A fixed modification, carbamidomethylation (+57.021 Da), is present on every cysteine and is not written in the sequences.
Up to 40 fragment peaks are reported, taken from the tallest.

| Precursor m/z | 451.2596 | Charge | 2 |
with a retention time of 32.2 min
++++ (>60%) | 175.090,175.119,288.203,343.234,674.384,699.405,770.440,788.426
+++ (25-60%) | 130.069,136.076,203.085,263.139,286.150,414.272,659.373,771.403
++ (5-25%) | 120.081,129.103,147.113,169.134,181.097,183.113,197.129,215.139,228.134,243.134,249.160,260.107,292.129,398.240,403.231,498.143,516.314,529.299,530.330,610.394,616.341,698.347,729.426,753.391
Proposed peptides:
#1 INGTIDIR (very high)
Cleavages seen: 6 of 7
Order not shown by the fragments: G3-T4
Assigned peaks:
ion	m/z
y2	288.203
y7	788.426
y1	175.119
y6	674.384
y7-NH3	771.403
y4	516.314
y3	403.231
b2	228.134
Likely also present: MAGLDAPVK (2+), giving y1 147.113, b2 203.085, b3 260.107, y3 343.234, y4 414.272, y5 529.299, y7 699.405, y8 770.440

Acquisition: Species sampled: Moorella thermoacetica ATCC 39073. Experimental condition: strain: ATCC 39073. Protease: trypsin. The peptide ions were fragmented by HCD; the mass spectrometer was Orbitrap Fusion Lumos.